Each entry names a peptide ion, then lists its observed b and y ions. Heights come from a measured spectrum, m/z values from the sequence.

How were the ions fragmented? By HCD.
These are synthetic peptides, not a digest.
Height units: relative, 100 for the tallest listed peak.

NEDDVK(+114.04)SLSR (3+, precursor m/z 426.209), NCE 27
175.119	5 [y(1)]
188.121	1 [y(3) 2+]
231.637	2 [y(4) 2+]
244.093	11 [b(2)]
262.151	27 [y(2)]
352.706	19 [y(5) 2+]
359.120	2 [b(3)]
375.235	20 [y(3)]
402.240	7 [y(6) 2+]
459.754	2 [y(7) 2+]
462.267	100 [y(4)]
474.147	11 [b(4)]
517.267	5 [y(8) 2+]
581.789	5 [y(9) 2+]
704.405	14 [y(5)]
803.473	2 [y(6)]

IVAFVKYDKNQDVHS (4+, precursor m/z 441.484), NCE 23
213.160	9 [b(2)]
243.109	1 [y(2)]
342.177	3 [y(3)]
444.890	2 [y(11) 3+]
457.204	1 [y(4)]
493.912	7 [y(12) 3+]
517.591	100 [y(13) 3+]
550.614	63 [y(14) 3+]
553.249	4 [y(9) 2+]
617.297	4 [y(10) 2+]
666.831	5 [y(11) 2+]
740.365	4 [y(12) 2+]
775.884	2 [y(13) 2+]

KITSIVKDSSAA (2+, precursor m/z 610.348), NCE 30
161.092	14 [y(2)]
242.186	32 [b(2)]
248.124	3 [y(3)]
335.156	3 [y(4)]
343.234	12 [b(3)]
430.266	5 [b(4)]
443.274	3 [b(8) 2+]
450.183	3 [y(5)]
486.790	5 [b(9) 2+]
530.306	5 [b(10) 2+]
543.350	19 [b(5)]
565.824	15 [b(11) 2+]
578.278	39 [y(6)]
642.419	25 [b(6)]
677.346	42 [y(7)]
770.513	5 [b(7)]
790.430	12 [y(8)]
877.463	25 [y(9)]
885.540	5 [b(8)]
972.572	5 [b(9)]
978.510	100 [y(10)]
1059.604	5 [b(10)]
1091.594	22 [y(11)]

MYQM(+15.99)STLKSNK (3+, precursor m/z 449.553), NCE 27
147.113	5 [y(1)]
261.156	2 [y(2)]
295.111	9 [b(2)]
348.188	9 [y(3)]
389.227	3 [y(7) 2+]
423.170	1 [b(3)]
462.745	12 [y(8) 2+]
476.283	6 [y(4)]
526.774	44 [y(9) 2+]
589.367	5 [y(5)]
608.306	100 [y(10) 2+]
690.414	4 [y(6)]
777.446	10 [y(7)]
924.482	12 [y(8)]

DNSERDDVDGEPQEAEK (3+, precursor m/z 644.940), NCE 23
147.113	2 [y(1)]
230.077	10 [b(2)]
276.155	2 [y(2)]
317.109	1 [b(3)]
347.193	2 [y(3)]
351.177	58 [y(6) 2+]
416.657	4 [b(7) 2+]
444.209	2 [y(8) 2+]
466.191	7 [b(8) 2+]
476.235	3 [y(4)]
501.722	5 [y(9) 2+]
523.705	13 [b(9) 2+]
551.257	1 [y(10) 2+]
552.215	9 [b(10) 2+]
602.253	1 [b(5)]
604.294	2 [y(5)]
616.737	27 [b(11) 2+]
701.346	100 [y(6)]
744.334	1 [y(13) 2+]
793.814	1 [b(14) 2+]
808.855	3 [y(14) 2+]
830.389	4 [y(7)]
832.307	12 [b(7)]
852.371	17 [y(15) 2+]
887.411	15 [y(8)]
893.854	1 [b(16) 2+]
931.375	16 [b(8)]
1002.437	16 [y(9)]
1046.402	9 [b(9)]
1103.424	7 [b(10)]
1232.466	16 [b(11)]

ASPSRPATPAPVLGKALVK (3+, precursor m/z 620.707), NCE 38
147.113	29 [y(1)]
159.076	29 [b(2)]
246.181	14 [y(2)]
256.129	3 [b(3)]
359.265	12 [y(3)]
364.755	6 [y(7) 2+]
384.704	5 [b(8) 2+]
414.289	4 [y(8) 2+]
430.302	24 [y(4)]
433.230	11 [b(9) 2+]
462.816	47 [y(9) 2+]
468.749	7 [b(10) 2+]
498.334	3 [y(10) 2+]
499.262	16 [b(5)]
517.275	10 [b(11) 2+]
546.861	2 [y(11) 2+]
558.397	8 [y(5)]
596.315	7 [b(6)]
615.419	63 [y(6)]
667.352	7 [b(7)]
715.909	2 [b(15) 2+]
728.503	100 [y(7)]
768.400	62 [b(8)]
802.996	2 [y(16) 2+]
827.571	34 [y(8)]
851.522	20 [y(17) 2+]
865.453	18 [b(9)]
924.624	73 [y(9)]
936.490	97 [b(10)]
995.661	6 [y(10)]
1092.714	5 [y(11)]
1132.611	9 [b(12)]
1245.695	2 [b(13)]